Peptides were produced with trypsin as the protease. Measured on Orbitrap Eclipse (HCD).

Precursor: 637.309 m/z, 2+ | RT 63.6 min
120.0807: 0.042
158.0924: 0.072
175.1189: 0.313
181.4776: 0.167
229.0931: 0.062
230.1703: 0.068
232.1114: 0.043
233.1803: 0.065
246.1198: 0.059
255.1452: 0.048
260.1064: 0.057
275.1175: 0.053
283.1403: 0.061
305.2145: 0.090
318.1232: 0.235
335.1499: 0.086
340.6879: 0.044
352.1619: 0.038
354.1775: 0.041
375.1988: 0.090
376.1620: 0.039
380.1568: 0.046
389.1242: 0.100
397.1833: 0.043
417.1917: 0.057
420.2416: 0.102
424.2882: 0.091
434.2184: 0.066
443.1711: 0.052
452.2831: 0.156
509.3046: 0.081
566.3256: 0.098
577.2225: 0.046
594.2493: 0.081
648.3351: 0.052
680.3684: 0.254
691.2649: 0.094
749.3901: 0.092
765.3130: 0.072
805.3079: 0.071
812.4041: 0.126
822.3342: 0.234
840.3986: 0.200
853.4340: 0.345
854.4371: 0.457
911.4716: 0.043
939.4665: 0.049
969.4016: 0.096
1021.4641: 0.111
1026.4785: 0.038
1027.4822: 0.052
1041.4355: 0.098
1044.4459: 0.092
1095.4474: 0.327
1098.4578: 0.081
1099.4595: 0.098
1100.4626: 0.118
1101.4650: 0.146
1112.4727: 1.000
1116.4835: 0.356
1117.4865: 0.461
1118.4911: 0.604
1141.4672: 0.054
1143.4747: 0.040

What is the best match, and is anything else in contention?
(tmtpro)-FGGNC(cam)VC(cam)R
Est. probability: 0.99

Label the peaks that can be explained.
* 120.0807 = F immonium
* 158.0924 = y1-NH3
* 175.1189 = y1
* 229.0931 = GGN internal
* 305.2145 = cleaved tag
* 318.1232 = y2-NH3
* 335.1499 = y2
* 389.1242 = GGNC(cam) internal
* 417.1917 = y3-NH3
* 424.2882 = a1
* 434.2184 = y3
* 452.2831 = b1
* 509.3046 = b2
* 566.3256 = b3
* 577.2225 = y4-NH3
* 594.2493 = y4
* 680.3684 = b4
* 691.2649 = y5-NH3
* 765.3130 = y6
* 805.3079 = y7-NH3
* 812.4041 = a5
* 822.3342 = y7
* 840.3986 = b5
* 911.4716 = a6
* 939.4665 = b6